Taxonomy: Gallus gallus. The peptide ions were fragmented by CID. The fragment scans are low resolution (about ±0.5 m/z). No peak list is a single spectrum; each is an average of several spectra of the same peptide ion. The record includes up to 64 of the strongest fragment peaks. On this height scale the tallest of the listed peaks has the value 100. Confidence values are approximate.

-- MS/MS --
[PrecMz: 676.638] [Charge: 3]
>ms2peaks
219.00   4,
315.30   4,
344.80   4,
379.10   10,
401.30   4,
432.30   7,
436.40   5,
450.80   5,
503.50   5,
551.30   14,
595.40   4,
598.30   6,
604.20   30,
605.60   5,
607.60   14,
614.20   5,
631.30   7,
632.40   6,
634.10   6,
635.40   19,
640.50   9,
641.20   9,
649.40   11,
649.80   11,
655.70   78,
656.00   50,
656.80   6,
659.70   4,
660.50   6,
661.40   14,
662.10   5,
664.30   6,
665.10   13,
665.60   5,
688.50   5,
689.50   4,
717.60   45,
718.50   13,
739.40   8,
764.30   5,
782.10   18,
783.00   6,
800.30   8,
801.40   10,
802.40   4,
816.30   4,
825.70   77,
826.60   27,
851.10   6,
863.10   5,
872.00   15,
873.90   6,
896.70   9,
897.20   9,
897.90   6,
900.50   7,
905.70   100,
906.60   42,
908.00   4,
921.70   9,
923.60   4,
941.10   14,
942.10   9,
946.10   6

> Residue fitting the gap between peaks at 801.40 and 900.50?
The spacing of 99.10 matches valine (V), whose residue mass is 99.07.

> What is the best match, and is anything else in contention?
M(+15.99)AC(+57.02)SEGYLSIVIHDTC(+57.02)R
Probability: 99%

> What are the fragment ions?
436.40 y3 +TC(+57.02)R, 551.30 y4 +D, 801.40 y6 +IH, 900.50 y7 +V, 607.60 y10^2 +LSI, 717.60 y12^2 +GY, 782.10 y13^2 +E, 825.70 y14^2 +S, 905.70 y15^2 +C(+57.02), 604.20 y15^3, 941.10 y16^2 +A, 379.10 b3 +M(+15.99)AC(+57.02), 595.40 b5 +SE, 739.40 b13^2, 802.40 y6 iso1

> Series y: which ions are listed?
y3, y4, y6, y7, y10, y12, y13, y14, y15 and y16.